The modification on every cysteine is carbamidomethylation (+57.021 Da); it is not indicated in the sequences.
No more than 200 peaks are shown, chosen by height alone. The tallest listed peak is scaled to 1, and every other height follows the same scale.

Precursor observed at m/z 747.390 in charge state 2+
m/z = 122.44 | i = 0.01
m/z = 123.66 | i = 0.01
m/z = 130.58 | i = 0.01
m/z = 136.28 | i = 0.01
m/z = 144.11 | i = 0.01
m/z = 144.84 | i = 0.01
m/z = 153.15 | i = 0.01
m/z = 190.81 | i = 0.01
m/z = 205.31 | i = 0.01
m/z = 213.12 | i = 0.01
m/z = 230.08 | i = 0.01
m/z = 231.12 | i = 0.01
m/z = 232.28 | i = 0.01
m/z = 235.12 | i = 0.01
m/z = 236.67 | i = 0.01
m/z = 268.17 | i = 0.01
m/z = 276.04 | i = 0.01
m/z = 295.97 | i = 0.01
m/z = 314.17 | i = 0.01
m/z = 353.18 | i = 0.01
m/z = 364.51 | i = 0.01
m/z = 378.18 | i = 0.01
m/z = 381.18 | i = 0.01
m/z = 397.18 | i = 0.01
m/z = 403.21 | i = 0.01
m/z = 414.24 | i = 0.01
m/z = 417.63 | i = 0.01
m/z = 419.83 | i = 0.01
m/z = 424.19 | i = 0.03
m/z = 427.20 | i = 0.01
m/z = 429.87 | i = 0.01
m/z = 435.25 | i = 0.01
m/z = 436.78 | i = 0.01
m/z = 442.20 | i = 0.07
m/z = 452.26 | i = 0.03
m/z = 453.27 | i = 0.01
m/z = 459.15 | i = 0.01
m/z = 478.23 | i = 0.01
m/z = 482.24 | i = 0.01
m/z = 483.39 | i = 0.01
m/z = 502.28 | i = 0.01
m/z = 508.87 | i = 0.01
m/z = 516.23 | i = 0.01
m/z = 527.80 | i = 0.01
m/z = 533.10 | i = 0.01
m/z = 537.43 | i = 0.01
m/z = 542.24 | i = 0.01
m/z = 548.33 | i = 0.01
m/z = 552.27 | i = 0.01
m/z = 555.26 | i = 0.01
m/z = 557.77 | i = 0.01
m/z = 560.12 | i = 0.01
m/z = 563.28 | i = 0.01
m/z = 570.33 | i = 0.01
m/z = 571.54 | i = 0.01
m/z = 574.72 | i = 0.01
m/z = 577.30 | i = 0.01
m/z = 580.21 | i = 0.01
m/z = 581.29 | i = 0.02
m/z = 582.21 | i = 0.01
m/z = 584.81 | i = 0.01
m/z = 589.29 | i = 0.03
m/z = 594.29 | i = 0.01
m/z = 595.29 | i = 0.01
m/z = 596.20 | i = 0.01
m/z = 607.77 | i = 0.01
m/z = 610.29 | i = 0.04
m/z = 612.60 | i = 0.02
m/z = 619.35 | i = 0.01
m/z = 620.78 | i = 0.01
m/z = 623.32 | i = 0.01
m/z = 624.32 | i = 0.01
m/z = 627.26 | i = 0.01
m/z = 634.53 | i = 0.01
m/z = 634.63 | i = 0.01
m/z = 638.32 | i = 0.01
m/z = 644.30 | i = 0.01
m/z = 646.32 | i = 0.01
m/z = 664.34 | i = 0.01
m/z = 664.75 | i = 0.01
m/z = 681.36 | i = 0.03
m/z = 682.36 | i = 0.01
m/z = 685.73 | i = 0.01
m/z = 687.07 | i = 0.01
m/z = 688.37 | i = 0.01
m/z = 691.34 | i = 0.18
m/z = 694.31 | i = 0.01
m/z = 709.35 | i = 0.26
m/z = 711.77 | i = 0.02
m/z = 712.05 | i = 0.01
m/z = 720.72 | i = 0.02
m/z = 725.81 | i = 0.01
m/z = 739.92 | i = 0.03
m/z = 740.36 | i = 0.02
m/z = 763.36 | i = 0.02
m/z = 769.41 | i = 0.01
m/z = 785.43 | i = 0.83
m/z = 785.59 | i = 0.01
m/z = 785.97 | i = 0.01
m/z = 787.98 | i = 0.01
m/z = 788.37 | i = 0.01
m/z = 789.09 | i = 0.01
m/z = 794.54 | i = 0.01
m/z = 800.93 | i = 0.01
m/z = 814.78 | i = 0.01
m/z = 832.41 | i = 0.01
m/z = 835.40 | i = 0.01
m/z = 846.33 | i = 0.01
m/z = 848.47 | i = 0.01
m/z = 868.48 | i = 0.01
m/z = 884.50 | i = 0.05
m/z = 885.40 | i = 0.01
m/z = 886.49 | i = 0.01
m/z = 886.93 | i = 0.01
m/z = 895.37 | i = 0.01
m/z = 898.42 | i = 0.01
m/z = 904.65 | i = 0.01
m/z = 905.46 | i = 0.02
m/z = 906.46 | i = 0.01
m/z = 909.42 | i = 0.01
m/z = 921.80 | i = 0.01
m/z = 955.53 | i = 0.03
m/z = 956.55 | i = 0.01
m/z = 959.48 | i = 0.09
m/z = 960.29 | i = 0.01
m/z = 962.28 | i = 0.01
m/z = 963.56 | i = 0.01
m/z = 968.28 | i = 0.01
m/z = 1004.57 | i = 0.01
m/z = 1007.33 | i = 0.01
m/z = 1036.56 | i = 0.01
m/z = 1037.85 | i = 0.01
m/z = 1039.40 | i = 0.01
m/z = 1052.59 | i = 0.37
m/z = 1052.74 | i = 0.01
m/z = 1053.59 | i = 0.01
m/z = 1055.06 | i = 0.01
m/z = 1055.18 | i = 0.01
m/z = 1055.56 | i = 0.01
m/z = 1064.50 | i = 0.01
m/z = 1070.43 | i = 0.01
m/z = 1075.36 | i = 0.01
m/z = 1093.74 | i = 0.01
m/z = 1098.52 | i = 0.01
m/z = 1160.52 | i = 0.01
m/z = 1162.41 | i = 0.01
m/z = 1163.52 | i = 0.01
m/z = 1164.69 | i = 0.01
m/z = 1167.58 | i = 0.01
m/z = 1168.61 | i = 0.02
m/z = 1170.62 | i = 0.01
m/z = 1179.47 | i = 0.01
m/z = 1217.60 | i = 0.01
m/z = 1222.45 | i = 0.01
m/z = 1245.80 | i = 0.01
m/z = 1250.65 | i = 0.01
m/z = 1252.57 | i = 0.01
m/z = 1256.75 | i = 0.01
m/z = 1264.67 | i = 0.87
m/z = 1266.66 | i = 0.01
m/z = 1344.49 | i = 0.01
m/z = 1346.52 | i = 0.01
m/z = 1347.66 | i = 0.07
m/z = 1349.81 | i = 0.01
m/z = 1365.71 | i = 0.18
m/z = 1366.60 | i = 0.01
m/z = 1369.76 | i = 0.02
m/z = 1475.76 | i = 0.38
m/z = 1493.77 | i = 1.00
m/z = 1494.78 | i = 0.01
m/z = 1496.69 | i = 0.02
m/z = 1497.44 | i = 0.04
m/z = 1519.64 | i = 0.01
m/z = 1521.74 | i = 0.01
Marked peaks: 1493.77 is prec, 1264.67 is y13, 785.43 is y8, 1052.59 is y11, 709.35 is b8, 1365.71 is y14, 691.34 is b8-H2O, 442.20 is b5, 884.50 is y9, 610.29 is b7, 424.19 is b5-H2O, 955.53 is y10, 681.36 is a8, 905.46 is b10, 577.30 is internal PDPAVP, 682.36 is a8 13C, 688.37 is y7, 502.28 is y5, 381.18 is internal PDPA, 1053.59 is y11 13C, 268.17 is internal PAV, 1494.78 is prec 13C, 403.21 is y4, 906.46 is b10 13C
Best match: GATPDPAVPVSVGGNR
Confidence: almost certain, 99%
Modified residues: none | Chemical formula: C63H104N20O22 | Monoisotopic mass: 1492.7634 Da | Share of listed intensity explained: 72% | Bond coverage: 10 of 15 | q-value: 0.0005 | Residues the ladder does not order: G1-A2, P4-D5, G13-R16

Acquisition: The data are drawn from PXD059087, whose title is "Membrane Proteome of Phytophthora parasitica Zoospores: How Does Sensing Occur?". This one is from Phytophthora nicotianae. Sample details: material: zoospore cell body membrane fraction; time: zoospore stage; medium: V8 liquid medium, then 2% water agar for 7 days, zoospores released in water; extract: membrane-enriched (Mem-PER), SDS-PAGE gel band in-gel tryptic digest. The protein sample was treated with trypsin for digestion. The mass spectrometer was timsTOF Pro.